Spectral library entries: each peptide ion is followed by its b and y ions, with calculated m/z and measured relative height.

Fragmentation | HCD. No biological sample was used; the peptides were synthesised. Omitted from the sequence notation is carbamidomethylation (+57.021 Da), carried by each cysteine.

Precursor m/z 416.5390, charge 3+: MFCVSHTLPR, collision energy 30
175.1190 498 y_1
272.1717 389 y_2
279.1162 39 b_2
312.1848 287 y_5++
355.7008 304 y_6++
385.2558 232 y_3
405.2350 65 y_7++
485.2504 814 y_8++
486.3035 718 y_4
558.7845 583 y_9++
623.3624 368 y_5
710.3944 999 y_6
809.4628 483 y_7
969.4935 49 y_8

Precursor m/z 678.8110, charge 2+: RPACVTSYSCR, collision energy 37
175.1190 649 y_1
254.1611 43 b_2
325.1983 44 b_3
335.1496 74 y_2
422.1816 59 y_3
485.2289 60 b_4
511.7398 52 b_9++
584.2973 87 b_5
585.2449 68 y_4
600.7604 86 y_10++
672.2770 171 y_5
685.3450 160 b_6
772.3770 296 b_7
773.3246 300 y_6
872.3931 154 y_7
935.4404 210 b_8
1022.4724 252 b_9
1032.4237 275 y_8
1103.4608 352 y_9
1182.5031 194 b_10
1200.5135 999 y_10

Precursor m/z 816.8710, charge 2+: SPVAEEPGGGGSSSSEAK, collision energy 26
147.1128 31 y_1
185.0921 41 b_2
218.1499 42 y_2
284.1605 133 b_3
347.1925 8 y_3
355.1976 129 b_4
434.2245 18 y_4
484.2402 187 b_5
510.7332 32 y_12++
521.2566 19 y_5
575.2546 5 y_13++
608.2886 20 y_6
613.2828 588 b_6
675.2944 37 y_15++
695.3206 15 y_7
710.3356 27 b_7
724.8286 32 y_16++
752.3421 19 y_8
767.3570 19 b_8
773.3550 58 y_17++
809.3635 35 y_9
824.3785 17 b_9
866.3850 37 y_10
881.4000 9 b_10
923.4065 39 y_11
1020.4592 999 y_12
1025.4534 8 b_12
1112.4855 6 b_13
1149.5018 162 y_13
1278.5444 125 y_14
1349.5815 108 y_15
1415.5922 21 b_16
1448.6499 18 y_16
1486.6293 16 b_17

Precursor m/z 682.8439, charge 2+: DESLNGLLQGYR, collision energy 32
175.1190 114 y_1
245.0768 469 b_2
332.1089 309 b_3
338.1823 45 y_2
395.2037 320 y_3
445.1929 24 b_4
460.7511 20 y_8++
523.2623 328 y_4
559.2358 13 b_5
616.2573 38 b_6
636.3464 530 y_5
749.4304 151 y_6
806.4519 632 y_7
920.4948 999 y_8
1033.5789 203 y_9
1120.6110 241 y_10